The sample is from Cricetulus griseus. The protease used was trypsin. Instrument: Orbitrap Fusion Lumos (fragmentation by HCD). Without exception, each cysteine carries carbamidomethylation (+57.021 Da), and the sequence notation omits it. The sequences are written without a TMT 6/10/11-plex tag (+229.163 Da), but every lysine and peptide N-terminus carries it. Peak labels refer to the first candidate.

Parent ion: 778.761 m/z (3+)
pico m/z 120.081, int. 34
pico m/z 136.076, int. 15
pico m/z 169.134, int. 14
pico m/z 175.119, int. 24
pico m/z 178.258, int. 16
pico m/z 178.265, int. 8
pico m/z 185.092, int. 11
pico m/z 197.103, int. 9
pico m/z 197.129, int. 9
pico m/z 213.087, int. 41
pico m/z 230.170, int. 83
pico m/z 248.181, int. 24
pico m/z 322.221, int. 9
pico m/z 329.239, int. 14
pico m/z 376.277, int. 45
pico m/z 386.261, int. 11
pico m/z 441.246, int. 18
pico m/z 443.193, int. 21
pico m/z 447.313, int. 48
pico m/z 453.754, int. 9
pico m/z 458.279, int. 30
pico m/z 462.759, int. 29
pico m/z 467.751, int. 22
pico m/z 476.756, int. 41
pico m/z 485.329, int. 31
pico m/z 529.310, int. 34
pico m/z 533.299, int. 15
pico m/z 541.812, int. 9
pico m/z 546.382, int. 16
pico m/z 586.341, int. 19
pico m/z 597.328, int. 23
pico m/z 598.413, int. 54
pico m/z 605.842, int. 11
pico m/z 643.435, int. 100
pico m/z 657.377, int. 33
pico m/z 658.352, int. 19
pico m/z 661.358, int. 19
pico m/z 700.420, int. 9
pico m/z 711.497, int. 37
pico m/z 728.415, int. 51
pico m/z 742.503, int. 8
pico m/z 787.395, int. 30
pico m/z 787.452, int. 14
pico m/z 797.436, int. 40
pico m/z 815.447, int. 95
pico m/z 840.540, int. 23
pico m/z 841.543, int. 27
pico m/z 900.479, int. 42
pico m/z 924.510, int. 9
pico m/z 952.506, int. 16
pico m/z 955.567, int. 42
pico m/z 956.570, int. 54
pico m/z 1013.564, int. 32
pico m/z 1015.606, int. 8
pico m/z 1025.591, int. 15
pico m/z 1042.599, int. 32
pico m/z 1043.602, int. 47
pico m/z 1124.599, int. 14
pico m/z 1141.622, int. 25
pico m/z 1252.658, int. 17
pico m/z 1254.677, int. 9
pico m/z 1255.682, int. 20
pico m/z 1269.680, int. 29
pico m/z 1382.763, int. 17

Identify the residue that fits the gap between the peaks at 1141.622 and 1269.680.
The peaks are 128.058 apart, matching glutamine (Q) with residue mass 128.059.

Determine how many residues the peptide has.
The peptide has 19 residues.

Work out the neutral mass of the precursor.
Evaluating 3 × (m/z − 1.00728) gives 2333.261 Da.

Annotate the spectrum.
y1 = 175.119 | y5 = 529.310 | y6 = 658.352 | y7 = 787.395 | y8 = 900.479 | y9 = 1013.564 | y10 = 1141.622 | y11 = 1269.680 | y12 = 1382.763 | b2 = 458.279 | b3 = 586.341 | b4 = 657.377 | b5 = 728.415 | b6 = 815.447 | b7 = 952.506 | b7^2+ = 476.756 | b8^2+ = 533.299 | b9^2+ = 597.328 | b10^2+ = 661.358 | y4-NH3 = 441.246 | y10-NH3 = 1124.599 | y11-NH3 = 1252.658 | b6-H2O = 797.436 | b7-H2O^2+ = 467.751 | a5 = 700.420 | a6 = 787.452 | a7 = 924.510 | PS internal = 185.092 | intact tag = 230.170

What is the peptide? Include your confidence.
LDQAASHLQQLIEEAPSVR [almost certain, 99%]

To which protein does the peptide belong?
General transcription factor IIH subunit 4 (H671_1g3175, A0A061IKW4), residues 1441 to 1459; it is shared, with other genes numbering 1.

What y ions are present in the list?
y1, y5, y6, y7, y8, y9, y10, y11 and y12.

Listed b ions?
b2, b3, b4, b5, b6, b7, b8, b9 and b10.

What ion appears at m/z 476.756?
Assignment for m/z 476.756: b7^2+, i.e. the first 7 residues (LDQAASH), charge 2+.